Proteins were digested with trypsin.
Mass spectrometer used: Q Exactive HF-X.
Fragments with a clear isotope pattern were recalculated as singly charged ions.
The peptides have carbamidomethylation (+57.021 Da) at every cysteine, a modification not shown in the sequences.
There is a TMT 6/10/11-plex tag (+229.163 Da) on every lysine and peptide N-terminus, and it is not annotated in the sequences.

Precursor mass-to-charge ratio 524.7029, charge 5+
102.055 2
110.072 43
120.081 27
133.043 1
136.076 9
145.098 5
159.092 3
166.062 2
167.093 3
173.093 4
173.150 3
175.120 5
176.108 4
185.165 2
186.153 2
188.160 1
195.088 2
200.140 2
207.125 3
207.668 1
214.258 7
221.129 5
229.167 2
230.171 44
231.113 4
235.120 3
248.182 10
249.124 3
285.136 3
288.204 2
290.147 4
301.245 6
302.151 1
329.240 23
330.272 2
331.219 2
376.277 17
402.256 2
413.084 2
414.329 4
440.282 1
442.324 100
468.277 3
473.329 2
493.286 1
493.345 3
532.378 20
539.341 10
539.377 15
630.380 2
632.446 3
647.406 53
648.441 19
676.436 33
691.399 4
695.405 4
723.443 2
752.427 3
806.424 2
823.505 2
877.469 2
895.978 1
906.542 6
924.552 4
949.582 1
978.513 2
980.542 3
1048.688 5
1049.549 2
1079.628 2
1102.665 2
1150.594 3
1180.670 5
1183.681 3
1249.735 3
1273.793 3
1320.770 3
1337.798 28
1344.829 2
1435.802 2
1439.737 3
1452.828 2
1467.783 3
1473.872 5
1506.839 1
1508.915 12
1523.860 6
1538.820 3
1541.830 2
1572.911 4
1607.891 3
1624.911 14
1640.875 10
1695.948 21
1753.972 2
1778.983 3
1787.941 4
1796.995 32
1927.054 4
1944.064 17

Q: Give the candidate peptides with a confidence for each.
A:
1) VIPHFTATADAFKDDRK, 99%

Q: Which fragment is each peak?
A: {"b2": 442.32, "y3": 647.41, "tag ion": 230.17, "imm. H": 110.07, "b4": 676.44, "y12": 1797.00, "y7": 1337.80, "imm. F": 120.08, "b1": 329.24, "y11": 1695.95, "y2": 532.38, "a4": 648.44, "y1": 376.28, "y13": 1944.06, "b3": 539.38, "y10": 1624.91, "b6-H2O": 906.54, "a1": 301.25, "y9": 1523.86, "int(TA-CO)": 145.10, "int(FT-CO)": 221.13, "int(DAFK)": 691.40, "a2": 414.33, "int(FT-H2O)": 231.11, "b6": 924.55, "int(TA)": 173.09, "y13-NH3": 1927.05, "int(HF)": 285.14, "int(PH)": 235.12, "y12-H2O": 1778.98, "int(PH-CO)": 207.13, "y7-NH3": 1320.77, "y10-NH3": 1607.89, "y6-NH3": 1249.74, "int(FT)": 249.12, "b5": 823.51, "y8": 1452.83, "y3-NH3": 630.38, "y5-NH3": 1102.67, "y8-NH3": 1435.80, "y9-NH3": 1506.84}